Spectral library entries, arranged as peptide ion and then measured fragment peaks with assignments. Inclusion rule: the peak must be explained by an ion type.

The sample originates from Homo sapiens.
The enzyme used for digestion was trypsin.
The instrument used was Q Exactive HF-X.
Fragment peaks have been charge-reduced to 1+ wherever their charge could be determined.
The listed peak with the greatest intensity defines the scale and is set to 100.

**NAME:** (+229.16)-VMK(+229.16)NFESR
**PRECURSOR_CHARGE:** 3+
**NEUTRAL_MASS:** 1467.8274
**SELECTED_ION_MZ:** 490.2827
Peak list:
102.055 / 8 [imm(E)]
112.087 / 10 [imm(R-NH3)]
120.081 / 12 [imm(F)]
157.109 / 3 [y1-H2O]
158.093 / 17 [y1-NH3]
175.119 / 80 [y1]
230.171 / 100 [tag ion]
245.125 / 5 [y2-NH3]
262.152 / 38 [y2]
301.244 / 10 [a1]
329.240 / 13 [b1]
409.273 / 5 [b3²⁺]
460.278 / 2 [b2]
539.830 / 5 [b5²⁺]
789.543 / 3 [a3]
903.587 / 5 [a4]
931.582 / 22 [b4]
1140.606 / 5 [y7]
1179.698 / 9 [a6]
1207.695 / 13 [b6]
$$$$
Posterior probability: 99%